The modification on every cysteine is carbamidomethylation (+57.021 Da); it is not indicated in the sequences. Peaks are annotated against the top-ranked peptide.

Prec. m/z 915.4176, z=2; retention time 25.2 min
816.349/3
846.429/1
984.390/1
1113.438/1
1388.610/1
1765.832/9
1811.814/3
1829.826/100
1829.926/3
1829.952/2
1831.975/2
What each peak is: 1829.826 = parent, 816.349 = y13^2, 846.429 = b7, 1113.438 = y9, 984.390 = y8, 1388.610 = y11
Rank 1: VVNEFKEEM(ox)ACCAVK
Reliability: 90%
Alternative assignments: none
PTMs: oxidation on M9; Molecular formula: C76H124N20O26S3; Intensity explained: 86%; From protein: Bifunctional purine biosynthesis protein PurH (purH, A0A3M7LAK7); Location: 256-270; Precursor neutral mass: 1828.821 Da

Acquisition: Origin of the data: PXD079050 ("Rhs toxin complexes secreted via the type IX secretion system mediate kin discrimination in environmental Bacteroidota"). The sample originates from Chryseobacterium nematophagum. The study asks how Rhs toxin complexes (RtnA, RtnB, RtnC) of Chryseobacterium nematophagum are secreted and whether secretion depends on the type IX secretion system. Culture supernatant proteins (secretomes) from wild type and a T9SS mutant were compared by label-free proteomics, three replicates each. Conditions of this sample: material: culture supernatant (secreted proteins); time: overnight culture; extract: TCA precipitation. Proteolysis was carried out with trypsin. The data come from timsTOF HT.